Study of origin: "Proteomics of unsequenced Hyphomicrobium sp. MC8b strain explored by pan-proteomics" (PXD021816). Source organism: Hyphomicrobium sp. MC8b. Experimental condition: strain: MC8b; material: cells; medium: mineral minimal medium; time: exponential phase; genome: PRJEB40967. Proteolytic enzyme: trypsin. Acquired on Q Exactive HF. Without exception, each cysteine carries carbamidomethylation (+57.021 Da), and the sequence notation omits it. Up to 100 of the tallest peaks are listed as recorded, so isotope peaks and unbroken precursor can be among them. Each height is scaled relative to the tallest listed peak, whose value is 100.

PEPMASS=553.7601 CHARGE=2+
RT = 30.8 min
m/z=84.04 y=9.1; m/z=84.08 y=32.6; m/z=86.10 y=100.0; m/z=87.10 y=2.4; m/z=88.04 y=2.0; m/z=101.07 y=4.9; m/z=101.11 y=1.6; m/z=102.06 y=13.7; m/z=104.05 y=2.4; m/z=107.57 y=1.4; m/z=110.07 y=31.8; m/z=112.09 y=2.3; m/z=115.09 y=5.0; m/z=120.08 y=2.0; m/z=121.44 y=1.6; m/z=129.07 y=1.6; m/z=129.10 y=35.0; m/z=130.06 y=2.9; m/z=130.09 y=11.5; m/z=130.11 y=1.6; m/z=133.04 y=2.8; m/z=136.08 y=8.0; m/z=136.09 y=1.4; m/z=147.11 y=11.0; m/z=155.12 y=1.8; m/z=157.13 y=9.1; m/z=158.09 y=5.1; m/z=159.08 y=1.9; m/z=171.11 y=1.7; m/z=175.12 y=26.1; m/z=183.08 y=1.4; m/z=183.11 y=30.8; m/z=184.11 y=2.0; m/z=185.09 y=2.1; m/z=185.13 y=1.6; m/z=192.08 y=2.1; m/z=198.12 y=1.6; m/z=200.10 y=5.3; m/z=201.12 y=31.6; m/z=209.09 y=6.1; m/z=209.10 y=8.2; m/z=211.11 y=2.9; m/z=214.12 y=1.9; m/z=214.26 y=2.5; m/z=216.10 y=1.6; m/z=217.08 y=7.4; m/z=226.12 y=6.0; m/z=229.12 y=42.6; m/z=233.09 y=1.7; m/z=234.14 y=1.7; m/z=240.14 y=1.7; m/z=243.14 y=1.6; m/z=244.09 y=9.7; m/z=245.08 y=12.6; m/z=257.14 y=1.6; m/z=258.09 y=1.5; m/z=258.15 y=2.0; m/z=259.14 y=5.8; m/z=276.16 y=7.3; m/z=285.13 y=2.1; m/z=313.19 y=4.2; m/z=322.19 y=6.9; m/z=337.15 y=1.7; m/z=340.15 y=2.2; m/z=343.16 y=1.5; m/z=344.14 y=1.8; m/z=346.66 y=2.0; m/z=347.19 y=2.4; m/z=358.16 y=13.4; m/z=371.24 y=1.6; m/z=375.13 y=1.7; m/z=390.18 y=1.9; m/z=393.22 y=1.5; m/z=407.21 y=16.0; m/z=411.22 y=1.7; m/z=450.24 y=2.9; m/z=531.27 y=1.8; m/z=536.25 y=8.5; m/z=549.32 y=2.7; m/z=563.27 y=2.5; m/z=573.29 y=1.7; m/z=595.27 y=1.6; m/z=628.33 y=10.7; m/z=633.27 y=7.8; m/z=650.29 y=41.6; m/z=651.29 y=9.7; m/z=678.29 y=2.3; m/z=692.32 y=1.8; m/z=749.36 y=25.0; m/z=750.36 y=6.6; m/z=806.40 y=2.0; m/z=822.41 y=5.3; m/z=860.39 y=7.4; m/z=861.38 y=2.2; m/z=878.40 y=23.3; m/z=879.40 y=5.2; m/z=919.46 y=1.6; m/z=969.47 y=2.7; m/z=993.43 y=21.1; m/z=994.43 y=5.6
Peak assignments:
m/z 175.12: y1
m/z 276.16: y2
m/z 407.21: y3
m/z 536.25: y4
m/z 650.29: y5
m/z 749.36: y6
m/z 878.40: y7
m/z 993.43: y8
m/z 229.12: b2
m/z 358.16: b3
m/z 158.09: y1-NH3
m/z 259.14: y2-NH3
m/z 390.18: y3-NH3
m/z 633.27: y5-NH3
m/z 860.39: y7-H2O
m/z 861.38: y7-NH3
m/z 211.11: b2-H2O
m/z 340.15: b3-H2O
m/z 201.12: a2
m/z 214.12: int VN
m/z 216.10: int NE-CO
m/z 217.08: int DE-CO
m/z 233.09: int MT
m/z 244.09: int NE
m/z 245.08: int DE
m/z 343.16: int EVN
m/z 344.14: int DEV
m/z 84.04: imm. E-H2O
m/z 86.10: imm. L/I
m/z 88.04: imm. D
m/z 102.06: imm. E
m/z 104.05: imm. M
m/z 112.09: imm. R-NH3
m/z 87.10: imm. L/I M+1
m/z 651.29: y5 M+1
m/z 879.40: y7 M+1
m/z 994.43: y8 M+1
Likeliest peptide: IDEVNEMTR (moderate, 65%); LDEVNEMTR (very low, 30%)
Leucine and isoleucine cannot be told apart here.
Precursor neutral mass: 1105.506 Da